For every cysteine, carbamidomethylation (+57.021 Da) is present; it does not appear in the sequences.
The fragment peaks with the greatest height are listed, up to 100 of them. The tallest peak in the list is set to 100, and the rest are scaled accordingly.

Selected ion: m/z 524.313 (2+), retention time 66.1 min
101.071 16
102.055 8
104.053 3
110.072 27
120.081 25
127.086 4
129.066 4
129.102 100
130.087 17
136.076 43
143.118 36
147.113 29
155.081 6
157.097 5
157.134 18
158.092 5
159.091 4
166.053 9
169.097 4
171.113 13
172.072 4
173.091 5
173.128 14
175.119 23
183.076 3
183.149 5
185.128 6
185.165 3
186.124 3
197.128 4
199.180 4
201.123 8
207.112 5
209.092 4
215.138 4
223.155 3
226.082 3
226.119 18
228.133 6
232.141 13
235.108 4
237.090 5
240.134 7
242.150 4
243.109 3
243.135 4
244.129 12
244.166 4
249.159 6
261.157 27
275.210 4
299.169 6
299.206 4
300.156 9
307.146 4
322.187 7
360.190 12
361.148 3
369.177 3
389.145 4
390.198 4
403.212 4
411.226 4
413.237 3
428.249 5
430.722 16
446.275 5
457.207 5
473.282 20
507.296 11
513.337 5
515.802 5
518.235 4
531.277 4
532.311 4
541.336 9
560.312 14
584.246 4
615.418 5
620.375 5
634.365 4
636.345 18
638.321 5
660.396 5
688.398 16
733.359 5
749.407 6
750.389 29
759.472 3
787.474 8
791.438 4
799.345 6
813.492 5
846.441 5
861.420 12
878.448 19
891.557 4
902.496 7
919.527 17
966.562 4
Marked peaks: -
Ranked matches: no reliable match

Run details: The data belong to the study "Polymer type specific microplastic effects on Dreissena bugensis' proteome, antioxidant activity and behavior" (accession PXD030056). Sampled organism(s): Dreissena rostriformis bugensis. Digestion was done with trypsin. The instrument in this experiment was Q Exactive HF-X.